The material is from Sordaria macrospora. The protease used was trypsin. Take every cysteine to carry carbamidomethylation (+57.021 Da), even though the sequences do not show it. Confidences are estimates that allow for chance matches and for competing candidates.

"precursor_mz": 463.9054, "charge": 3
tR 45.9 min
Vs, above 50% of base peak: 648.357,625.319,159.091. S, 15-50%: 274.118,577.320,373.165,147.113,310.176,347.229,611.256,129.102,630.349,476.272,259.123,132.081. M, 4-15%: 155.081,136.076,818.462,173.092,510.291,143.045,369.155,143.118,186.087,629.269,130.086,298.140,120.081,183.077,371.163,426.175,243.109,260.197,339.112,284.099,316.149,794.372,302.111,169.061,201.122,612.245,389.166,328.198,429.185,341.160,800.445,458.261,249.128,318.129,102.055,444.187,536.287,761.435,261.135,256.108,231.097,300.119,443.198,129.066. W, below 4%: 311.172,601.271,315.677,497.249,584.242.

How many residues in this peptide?
Peptide length = 13 residues.

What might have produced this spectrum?
EAWGQGIATESLK
Assignment confidence: 99%

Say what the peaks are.
102.055	a1+
129.102	y1-H2O+
130.086	y1-NH3+
147.113	y1+
159.091	imm. W
173.092	a2+
183.077	b2-H2O+
186.087	int(GQ)
201.122	int(SL)
231.097	int(TE)
243.109	int(GQG)
260.197	y2+
300.119	int(TES-H2O)
315.677	y6-H2O++
318.129	int(TES)
347.229	y3+
369.155	b3-H2O+
389.166	int(ATES)
426.175	b4-H2O+
429.185	int(WGQG)
444.187	b4+
458.261	y4-H2O+
476.272	y4+
577.320	y5+
601.271	a6+
611.256	b6-H2O+
612.245	b6-NH3+
629.269	b6+
630.349	y6-H2O+
648.357	y6+
761.435	y7+
800.445	y8-H2O+
818.462	y8+

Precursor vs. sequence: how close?
We calculate m/z 463.9051, so the error is +0.6 ppm.

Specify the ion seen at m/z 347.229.
The annotation at m/z 347.229 is y3+, which stands for the last 3 residues (SLK), charge 1+.

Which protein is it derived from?
N-acetyltransferase domain-containing protein (SMACR_04641, A0A8S8ZBM8), residues 130 to 142.

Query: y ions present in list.
y1, y2, y3, y4, y5, y6, y7 and y8.